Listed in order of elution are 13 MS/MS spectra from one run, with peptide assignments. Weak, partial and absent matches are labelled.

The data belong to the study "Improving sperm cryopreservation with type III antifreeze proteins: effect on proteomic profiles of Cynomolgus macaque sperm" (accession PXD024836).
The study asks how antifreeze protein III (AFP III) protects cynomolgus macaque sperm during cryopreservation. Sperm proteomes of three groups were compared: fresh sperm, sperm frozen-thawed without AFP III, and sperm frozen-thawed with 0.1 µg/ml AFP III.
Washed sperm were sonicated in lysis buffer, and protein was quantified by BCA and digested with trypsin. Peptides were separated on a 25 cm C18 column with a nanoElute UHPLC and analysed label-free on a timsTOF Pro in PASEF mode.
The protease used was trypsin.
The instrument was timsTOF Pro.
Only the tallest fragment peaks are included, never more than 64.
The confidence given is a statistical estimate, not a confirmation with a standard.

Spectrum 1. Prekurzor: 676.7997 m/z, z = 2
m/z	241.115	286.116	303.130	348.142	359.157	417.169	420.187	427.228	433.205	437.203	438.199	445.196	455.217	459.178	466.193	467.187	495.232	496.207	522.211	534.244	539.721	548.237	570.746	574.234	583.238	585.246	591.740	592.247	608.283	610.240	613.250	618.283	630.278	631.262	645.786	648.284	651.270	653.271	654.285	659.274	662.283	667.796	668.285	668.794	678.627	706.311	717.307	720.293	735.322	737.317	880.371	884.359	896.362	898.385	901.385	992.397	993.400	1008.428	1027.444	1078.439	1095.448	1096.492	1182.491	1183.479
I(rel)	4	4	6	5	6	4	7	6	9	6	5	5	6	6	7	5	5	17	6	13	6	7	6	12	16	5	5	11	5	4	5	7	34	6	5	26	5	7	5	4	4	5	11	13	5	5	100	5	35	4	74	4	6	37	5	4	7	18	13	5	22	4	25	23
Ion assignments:
ion	m/z
y6	717.307
y7	880.371
y5-18	630.278
y5	648.284
y10	1182.491
y9	1095.448
y8	1008.428
y8-17(2+)	496.207
y10-17(2+)	583.238
y4	534.244
p-17(2+)	668.285
y3	433.205
b6-18	618.283
y9(2+)	548.237
b5-18	455.217
y9-17(2+)	539.721
y6(2+)	359.157
y5-17	631.262
y9-17	1078.439
y10(2+)	591.740
p-18(2+)	667.796
Putative IDs:
- GISSQYS(-18.01)NTEER, probability 45%
- GISS(-18.01)QYSNTEER, probability 25%
Localization is not certain.

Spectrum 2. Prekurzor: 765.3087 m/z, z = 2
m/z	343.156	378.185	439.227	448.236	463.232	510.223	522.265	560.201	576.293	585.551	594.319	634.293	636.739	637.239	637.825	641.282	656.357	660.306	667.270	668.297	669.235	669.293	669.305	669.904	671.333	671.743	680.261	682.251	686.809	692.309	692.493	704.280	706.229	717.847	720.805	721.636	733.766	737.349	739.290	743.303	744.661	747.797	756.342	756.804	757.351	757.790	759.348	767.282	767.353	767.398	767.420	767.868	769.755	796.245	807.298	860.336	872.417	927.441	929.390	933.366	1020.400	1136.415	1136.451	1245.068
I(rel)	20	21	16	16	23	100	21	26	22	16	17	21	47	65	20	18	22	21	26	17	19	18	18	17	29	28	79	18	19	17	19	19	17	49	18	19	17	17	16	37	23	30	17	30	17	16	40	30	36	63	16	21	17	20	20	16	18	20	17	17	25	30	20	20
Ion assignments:
ion	m/z
b5	510.223
y11(2+)	680.261
y10(2+) isotope	637.239
y10(2+)	636.739
p-17(2+)	756.804
y11-17(2+)	671.743
y8	1020.400
b7	668.297
y7	933.366
Putative IDs:
- GLSHDSAGC(+57.02)YC(+57.02)FR, probability 70%

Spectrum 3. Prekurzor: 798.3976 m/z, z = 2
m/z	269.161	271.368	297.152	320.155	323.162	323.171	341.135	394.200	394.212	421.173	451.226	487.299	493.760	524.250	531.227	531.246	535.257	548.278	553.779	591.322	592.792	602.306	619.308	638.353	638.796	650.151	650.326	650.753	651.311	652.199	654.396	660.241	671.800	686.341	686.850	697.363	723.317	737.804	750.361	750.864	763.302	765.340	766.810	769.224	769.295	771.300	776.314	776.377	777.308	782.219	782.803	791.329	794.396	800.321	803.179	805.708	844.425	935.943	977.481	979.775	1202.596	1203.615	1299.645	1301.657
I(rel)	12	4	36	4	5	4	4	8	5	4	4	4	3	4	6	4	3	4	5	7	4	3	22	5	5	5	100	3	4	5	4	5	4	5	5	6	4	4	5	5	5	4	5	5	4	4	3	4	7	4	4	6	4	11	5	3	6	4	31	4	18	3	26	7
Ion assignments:
ion	m/z
y11(2+)	650.326
b4	297.152
y8	977.481
y11	1299.645
b7	619.308
y10	1202.596
a7	591.322
b9	844.425
b5	394.212
internal PPQPQ	548.278
internal PQPQ	451.226
internal PPQ	323.171
y10-18(2+)	592.792
Putative IDs:
- PAGAPPQPQDLEFTK, probability 75%

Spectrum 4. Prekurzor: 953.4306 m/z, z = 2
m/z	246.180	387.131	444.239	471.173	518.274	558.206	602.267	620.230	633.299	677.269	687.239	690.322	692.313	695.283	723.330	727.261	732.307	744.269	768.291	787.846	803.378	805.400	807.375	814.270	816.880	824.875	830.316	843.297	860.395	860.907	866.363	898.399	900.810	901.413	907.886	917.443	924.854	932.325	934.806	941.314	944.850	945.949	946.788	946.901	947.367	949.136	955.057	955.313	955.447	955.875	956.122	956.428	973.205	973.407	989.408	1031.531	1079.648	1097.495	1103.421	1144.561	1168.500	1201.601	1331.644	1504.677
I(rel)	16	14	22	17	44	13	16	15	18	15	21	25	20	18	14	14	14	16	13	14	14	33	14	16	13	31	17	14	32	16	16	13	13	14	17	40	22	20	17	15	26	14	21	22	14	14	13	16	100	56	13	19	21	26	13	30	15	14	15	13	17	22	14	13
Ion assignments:
ion	m/z
y4	518.274
y8	917.443
y17(2+)	860.395
y16(2+)	824.875
y6	690.322
y11	1201.601
b8-18	687.239
y5	633.299
b6-18	471.173
b9-18	744.269
y15-17(2+)	787.846
b11	989.408
b7-18	558.206
y14	1504.677
y10	1144.561
Putative IDs:
- DAAGSSSEGNLNLGN(+0.98)LEEK, probability 85%

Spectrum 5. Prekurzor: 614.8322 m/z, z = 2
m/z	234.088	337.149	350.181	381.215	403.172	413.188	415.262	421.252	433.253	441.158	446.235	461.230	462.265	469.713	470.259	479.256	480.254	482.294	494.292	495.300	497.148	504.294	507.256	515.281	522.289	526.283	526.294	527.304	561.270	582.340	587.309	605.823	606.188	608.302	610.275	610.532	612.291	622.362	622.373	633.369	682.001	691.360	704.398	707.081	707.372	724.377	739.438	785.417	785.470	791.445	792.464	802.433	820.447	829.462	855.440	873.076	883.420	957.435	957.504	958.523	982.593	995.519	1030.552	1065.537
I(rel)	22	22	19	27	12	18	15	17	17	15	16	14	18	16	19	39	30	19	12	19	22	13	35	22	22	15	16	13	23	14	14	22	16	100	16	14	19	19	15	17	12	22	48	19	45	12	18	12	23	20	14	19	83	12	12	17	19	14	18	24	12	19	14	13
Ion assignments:
ion	m/z
y5	608.302
y7	820.447
b7-18	704.398
y6	707.372
y8(2+)	479.256
y4	507.256
p-18(2+)	605.823
y7-18	802.433
b9	995.519
y8	957.504
internal AHLV	421.252
Putative IDs:
- SLAHLVTC(+57.02)LSK, probability 99%

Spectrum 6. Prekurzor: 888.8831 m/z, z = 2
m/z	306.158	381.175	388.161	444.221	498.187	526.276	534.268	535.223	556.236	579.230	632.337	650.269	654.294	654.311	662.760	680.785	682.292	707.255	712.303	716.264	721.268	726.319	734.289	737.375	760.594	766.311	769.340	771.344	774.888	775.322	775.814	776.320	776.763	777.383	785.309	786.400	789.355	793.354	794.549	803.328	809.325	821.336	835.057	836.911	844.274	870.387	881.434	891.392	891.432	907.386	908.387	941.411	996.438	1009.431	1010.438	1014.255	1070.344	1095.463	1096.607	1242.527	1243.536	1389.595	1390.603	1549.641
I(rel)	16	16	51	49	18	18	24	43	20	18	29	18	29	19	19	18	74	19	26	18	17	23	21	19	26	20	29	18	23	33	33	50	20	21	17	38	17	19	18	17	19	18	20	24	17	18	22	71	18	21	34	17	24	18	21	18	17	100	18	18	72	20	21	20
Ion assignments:
ion	m/z
y10	1095.463
b5	682.292
b3	388.161
b4	535.223
y13(2+)	775.322
y6	632.337
b6	769.340
y8	907.386
y12 isotope	1390.603
y13	1549.641
y12	1389.595
y13-18(2+)	766.311
b7	870.387
y11	1242.527
Putative IDs:
- NIC(+57.02)FFSTN(+0.98)C(+57.02)VEGTAR, probability 80%

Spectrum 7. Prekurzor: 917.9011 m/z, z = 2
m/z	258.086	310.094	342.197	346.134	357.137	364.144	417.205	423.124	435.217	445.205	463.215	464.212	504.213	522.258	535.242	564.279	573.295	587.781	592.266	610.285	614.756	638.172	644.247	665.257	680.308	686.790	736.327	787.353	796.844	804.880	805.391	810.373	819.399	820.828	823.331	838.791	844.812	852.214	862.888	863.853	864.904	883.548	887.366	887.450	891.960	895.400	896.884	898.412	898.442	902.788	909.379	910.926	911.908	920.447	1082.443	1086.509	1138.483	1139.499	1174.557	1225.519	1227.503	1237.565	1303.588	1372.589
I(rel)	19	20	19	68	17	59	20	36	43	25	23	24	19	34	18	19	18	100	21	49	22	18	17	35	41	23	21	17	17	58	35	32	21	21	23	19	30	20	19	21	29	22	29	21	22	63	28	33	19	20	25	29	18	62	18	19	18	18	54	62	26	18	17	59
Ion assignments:
ion	m/z
b3-18	346.134
y11	1225.519
b3	364.144
y12	1372.589
b5	610.285
a4	435.217
y4	522.258
p-17(2+)	909.379
b4-18	445.205
y12(2+)	686.790
b4	463.215
y13(2+)	736.327
b5-18	592.266
y10	1138.483
Putative IDs:
- ESFVFSGC(+57.02)DGNLNNFK, probability 85%

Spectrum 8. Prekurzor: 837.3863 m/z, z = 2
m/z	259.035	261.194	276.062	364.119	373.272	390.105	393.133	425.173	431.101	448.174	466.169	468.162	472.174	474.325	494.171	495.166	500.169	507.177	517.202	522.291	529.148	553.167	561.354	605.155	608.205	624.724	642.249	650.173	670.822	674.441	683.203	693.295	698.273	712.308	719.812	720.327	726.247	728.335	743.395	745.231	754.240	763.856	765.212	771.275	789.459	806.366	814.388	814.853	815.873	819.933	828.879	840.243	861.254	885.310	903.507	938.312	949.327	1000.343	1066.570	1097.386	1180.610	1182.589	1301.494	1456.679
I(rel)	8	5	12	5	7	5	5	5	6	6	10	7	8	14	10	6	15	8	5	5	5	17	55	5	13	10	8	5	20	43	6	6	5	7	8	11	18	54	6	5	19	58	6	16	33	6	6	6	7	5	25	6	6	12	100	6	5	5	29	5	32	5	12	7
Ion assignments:
ion	m/z
y8	903.507
y13(2+)	763.856
y5	561.354
y12(2+)	728.335
y6	674.441
y7	789.459
y10	1180.610
y9	1066.570
p-17(2+)	828.879
y11(2+)	670.822
b6-17	754.240
internal N(+0.98)C(+57.02)NY	553.167
b6	771.275
y4	474.325
b5	608.205
b7	885.310
internal N(+0.98)C(+57.02)	276.062
b11	1301.494
b4	494.171
a4	466.169
internal NYND	507.177
y12-17(2+)	719.812
y3	373.272
internal N(+0.98)C(+57.02)N	390.105
b8	1000.343
Putative IDs:
- FAN(+0.98)C(+57.02)NYNDISTLLK, probability 98%

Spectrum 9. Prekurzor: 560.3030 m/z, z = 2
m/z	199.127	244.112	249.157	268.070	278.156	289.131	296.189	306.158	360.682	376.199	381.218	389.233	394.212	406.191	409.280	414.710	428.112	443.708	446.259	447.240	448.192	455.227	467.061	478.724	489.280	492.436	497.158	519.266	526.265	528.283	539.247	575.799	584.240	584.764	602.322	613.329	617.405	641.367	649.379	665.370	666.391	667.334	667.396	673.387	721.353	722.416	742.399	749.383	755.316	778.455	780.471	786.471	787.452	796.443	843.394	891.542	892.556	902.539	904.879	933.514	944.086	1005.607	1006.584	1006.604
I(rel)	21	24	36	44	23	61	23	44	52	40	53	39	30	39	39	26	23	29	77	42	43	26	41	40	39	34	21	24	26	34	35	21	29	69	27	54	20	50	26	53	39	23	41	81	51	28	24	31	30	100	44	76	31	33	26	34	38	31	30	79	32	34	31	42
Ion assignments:
ion	m/z
y6	673.387
y4	446.259
y7	786.471
a2	306.158
b3	447.240
b7-17	843.394
Putative IDs:
- WFINIADIK, probability 25%

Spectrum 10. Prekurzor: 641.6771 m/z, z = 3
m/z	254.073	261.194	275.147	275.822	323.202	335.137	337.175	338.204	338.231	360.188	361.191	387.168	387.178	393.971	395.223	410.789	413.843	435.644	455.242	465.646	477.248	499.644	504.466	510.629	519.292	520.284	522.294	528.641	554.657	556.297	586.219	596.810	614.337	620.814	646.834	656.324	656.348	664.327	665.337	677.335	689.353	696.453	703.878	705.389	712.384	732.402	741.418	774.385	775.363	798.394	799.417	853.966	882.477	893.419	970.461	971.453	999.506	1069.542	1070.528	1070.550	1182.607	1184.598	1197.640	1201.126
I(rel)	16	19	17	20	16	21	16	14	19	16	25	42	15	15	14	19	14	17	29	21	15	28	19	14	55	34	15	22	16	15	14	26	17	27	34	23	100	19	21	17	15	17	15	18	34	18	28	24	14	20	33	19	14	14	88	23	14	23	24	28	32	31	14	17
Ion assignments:
ion	m/z
y5	656.348
y9	970.461
y4	519.292
y12-18(2+)	646.834
y13(2+)	712.384
y11	1182.607
y10 isotope	1070.550
b7	741.418
y10	1069.542
y16(2+)	853.966
y13-17(2+)	703.878
Putative IDs:
- SEGLILQLVGDAAHPQFK, probability 90%

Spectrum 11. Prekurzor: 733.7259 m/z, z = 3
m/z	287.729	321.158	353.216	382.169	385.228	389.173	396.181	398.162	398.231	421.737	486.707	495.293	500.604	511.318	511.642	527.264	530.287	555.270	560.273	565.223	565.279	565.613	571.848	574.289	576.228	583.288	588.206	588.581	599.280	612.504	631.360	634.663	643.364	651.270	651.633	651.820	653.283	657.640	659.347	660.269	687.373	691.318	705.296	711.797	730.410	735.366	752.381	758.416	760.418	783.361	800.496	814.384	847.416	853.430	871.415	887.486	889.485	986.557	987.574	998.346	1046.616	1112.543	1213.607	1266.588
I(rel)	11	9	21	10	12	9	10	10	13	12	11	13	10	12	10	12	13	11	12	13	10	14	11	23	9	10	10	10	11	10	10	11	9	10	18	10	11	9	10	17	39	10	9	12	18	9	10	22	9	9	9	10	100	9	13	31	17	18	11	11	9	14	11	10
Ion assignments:
ion	m/z
y6	687.373
y8	887.486
y5	574.289
b7	758.416
y9	986.557
b11	1213.607
b6	659.347
Putative IDs:
- AQALQFVPETQVSLLDNGLR, probability 90%

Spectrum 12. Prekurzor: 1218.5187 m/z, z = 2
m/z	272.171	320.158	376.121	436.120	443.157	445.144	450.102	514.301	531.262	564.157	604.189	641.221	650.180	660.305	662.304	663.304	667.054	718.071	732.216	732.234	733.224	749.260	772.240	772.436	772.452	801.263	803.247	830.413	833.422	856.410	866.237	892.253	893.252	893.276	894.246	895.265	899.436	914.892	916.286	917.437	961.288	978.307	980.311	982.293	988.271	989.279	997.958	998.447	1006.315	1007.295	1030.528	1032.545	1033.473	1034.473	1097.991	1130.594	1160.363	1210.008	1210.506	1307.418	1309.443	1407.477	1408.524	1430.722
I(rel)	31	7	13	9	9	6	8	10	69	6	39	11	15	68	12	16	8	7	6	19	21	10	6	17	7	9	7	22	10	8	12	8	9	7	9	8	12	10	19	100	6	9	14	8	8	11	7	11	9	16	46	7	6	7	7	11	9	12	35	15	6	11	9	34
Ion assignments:
ion	m/z
y8	917.437
y4	531.262
y5	660.305
y9	1030.528
y13	1430.722
y2	272.171
y7	830.413
b6	732.234
b11	1307.418
p-17(2+)	1210.008
y8-18	899.436
b8-17	989.279
internal PGFVL	514.301
b8	1006.315
a8	978.307
b10	1160.363
b4	443.157
b7 isotope	893.252
b7	892.253
b8-18	988.271
Putative IDs:
- C(+39.99)VEAC(+57.02)EC(+57.02)NPGFVLSGLEC(+57.02)VPR, probability 70%

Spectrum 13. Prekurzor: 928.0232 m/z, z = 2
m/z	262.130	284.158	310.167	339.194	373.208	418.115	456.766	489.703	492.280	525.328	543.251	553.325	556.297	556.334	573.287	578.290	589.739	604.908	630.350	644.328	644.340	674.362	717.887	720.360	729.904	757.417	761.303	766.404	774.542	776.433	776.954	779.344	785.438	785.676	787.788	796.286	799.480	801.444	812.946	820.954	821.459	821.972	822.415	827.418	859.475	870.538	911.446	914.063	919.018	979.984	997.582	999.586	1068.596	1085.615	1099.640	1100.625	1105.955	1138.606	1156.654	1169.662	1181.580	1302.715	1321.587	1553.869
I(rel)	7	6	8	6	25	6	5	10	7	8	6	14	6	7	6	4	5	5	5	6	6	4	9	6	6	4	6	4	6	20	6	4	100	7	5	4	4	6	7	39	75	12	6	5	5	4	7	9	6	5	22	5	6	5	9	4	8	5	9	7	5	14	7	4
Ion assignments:
ion	m/z
y15(2+)	785.438
y16(2+) isotope	821.459
y16(2+)	820.954
y3	373.208
y9	997.582
y15-18(2+)	776.433
y12	1302.715
b6	553.325
p-18(2+)	919.018
y5-17	556.297
b11	1068.596
y11-17	1138.606
b8	757.417
y6	674.362
Putative IDs:
- TIAPGLFGTPLLTSLPEK, probability 90%